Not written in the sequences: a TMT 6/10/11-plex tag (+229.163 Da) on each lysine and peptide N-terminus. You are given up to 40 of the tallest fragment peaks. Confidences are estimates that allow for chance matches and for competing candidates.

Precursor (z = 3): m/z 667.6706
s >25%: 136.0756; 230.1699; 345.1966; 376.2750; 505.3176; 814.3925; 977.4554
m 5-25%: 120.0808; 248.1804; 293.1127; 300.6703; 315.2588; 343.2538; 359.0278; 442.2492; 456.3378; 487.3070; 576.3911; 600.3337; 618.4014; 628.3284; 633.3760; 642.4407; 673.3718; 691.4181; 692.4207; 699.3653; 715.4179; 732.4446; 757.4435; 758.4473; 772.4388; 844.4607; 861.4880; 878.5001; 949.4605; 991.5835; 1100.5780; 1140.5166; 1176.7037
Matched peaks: 136.0756 imm. Y; 230.1699 tag ion; 293.1127 int. YE; 345.1966 b1; 376.2750 y1; 442.2492 b2; 487.3070 y2-H2O; 505.3176 y2; 600.3337 a3; 618.4014 y3; 628.3284 b3; 699.3653 b4; 715.4179 y4-NH3; 732.4446 y4; 814.3925 b5; 844.4607 y5-NH3; 861.4880 y5; 949.4605 a6; 977.4554 b6; 1140.5166 b7
Sequence: DPWADYYENLEK
Estimated probability: 0.99
Could also be: none found
PTMs: only the fixed ones | Calculated monoisotopic mass: 1999.9933 Da | Matched intensity: 74% | Bonds covered: 11 of 11 | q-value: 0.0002 | Protein: glycogenin glucosyltransferase (Gyg, A0A0B4LFW5) | Residues the ladder does not order: none

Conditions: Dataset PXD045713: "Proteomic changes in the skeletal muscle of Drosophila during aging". Species: Drosophila melanogaster. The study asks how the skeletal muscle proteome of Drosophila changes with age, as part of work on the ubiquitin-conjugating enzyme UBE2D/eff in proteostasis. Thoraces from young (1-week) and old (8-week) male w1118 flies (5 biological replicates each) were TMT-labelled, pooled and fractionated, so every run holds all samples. Conditions of this sample: run type: fraction series; strain: w1118; material: thorax (skeletal muscle), male; mixed conditions: age 1 week and 8 weeks; fraction: 10. Proteins were proteolysed with trypsin. The mass spectrometer used was Orbitrap Fusion, with HCD as the fragmentation method.